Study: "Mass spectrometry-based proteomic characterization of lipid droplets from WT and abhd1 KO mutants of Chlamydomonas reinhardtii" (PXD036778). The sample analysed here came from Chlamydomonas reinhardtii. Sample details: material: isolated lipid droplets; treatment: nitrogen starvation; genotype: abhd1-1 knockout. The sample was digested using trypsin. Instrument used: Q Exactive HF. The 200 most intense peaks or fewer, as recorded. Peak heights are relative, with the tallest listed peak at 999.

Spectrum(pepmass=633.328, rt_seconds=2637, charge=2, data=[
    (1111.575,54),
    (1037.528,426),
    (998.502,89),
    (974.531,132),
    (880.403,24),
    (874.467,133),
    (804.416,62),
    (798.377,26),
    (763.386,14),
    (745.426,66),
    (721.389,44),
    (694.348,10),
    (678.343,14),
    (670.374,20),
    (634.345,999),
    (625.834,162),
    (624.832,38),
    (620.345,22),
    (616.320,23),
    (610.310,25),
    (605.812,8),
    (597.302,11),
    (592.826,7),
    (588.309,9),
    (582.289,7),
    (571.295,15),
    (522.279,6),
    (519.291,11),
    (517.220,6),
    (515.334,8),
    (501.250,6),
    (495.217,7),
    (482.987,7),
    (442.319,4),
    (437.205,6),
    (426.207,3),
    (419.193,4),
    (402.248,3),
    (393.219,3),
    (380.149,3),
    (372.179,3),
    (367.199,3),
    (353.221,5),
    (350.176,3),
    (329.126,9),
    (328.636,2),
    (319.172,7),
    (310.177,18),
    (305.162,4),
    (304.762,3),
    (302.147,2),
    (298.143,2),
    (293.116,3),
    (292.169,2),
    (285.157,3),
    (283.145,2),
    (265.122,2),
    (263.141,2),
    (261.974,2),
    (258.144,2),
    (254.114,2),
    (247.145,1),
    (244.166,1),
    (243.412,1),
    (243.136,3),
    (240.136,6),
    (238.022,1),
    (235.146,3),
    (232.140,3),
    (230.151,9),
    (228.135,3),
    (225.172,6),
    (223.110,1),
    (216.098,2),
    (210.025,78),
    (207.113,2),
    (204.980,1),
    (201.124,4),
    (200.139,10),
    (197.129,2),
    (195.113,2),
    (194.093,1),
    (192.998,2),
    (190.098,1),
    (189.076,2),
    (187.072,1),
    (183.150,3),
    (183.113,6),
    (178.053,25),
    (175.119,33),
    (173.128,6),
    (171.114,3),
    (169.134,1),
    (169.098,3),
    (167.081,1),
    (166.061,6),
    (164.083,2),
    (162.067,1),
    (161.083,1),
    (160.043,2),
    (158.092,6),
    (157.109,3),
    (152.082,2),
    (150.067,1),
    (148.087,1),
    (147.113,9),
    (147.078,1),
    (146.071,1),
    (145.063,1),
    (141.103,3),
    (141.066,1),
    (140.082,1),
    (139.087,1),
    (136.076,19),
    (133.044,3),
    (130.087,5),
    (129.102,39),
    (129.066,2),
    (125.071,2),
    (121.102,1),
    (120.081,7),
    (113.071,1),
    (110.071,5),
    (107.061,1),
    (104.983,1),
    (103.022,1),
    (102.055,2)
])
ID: QVGLM[+15.9949]TTSISGR (good, 90%)
Intensity explained: 10%
Bonds covered: 8 of 11
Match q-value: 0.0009
Protein: Uncharacterized protein (CHLRE_03g197550v5, A8IWW0)
Organism: Chlamydomonas reinhardtii
Observed mass: 1264.641 Da
Order not fixed by the main ion series: Q1-V2, L4-M5, S8-I9
Marked peaks: 175.119 y1, 232.140 y2, 319.172 y3, 519.291 y5, 620.345 y6, 721.389 y7, 228.135 b2, 285.157 b3, 157.109 y1-H2O, 158.092 y1-NH3, 302.147 y3-NH3, 426.207 y8-NH3²⁺, 974.531 y10-CH4SO, 200.139 a2